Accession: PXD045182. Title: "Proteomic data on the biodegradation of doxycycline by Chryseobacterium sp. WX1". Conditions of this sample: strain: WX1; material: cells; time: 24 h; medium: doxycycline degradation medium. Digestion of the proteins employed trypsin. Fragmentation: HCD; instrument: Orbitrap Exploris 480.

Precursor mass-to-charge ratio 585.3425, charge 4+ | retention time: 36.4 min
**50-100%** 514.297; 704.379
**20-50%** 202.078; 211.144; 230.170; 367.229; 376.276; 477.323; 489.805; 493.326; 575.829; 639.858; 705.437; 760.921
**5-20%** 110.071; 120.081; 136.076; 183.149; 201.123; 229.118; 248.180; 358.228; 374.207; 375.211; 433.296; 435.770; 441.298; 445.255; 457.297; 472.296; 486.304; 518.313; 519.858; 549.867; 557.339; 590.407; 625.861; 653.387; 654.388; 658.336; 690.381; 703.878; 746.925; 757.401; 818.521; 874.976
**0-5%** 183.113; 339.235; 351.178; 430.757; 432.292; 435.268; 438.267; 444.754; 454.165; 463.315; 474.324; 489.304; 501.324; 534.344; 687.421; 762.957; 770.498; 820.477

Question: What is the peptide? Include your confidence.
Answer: [TMT6plex]-K[TMT6plex]LYN[Deamidated]GDQELIDLTK[TMT6plex] (confidence 98%)

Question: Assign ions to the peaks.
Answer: {"376.276": "y1", "477.323": "y2", "590.407": "y3", "705.437": "y4", "818.521": "y5", "432.292": "b3 2+", "489.805": "b4 2+", "518.313": "b5 2+", "575.829": "b6 2+", "639.858": "b7 2+", "704.379": "b8 2+", "760.921": "b9 2+", "874.976": "b11 2+", "687.421": "y4-H2O", "457.297": "y6-H2O 2+", "201.123": "internal ID-CO", "229.118": "internal ID", "136.076": "Imm-Y", "230.170": "intact tag"}

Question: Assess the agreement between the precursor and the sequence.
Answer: Error in ppm: +0.4 (calculated m/z 585.3423).

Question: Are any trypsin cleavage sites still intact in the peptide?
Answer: Missed sites: 1, after K1.

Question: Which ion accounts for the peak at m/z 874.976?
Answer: The peak at m/z 874.976 belongs to b11 2+, i.e. the first 11 residues (KLYNGDQELID), charge 2+.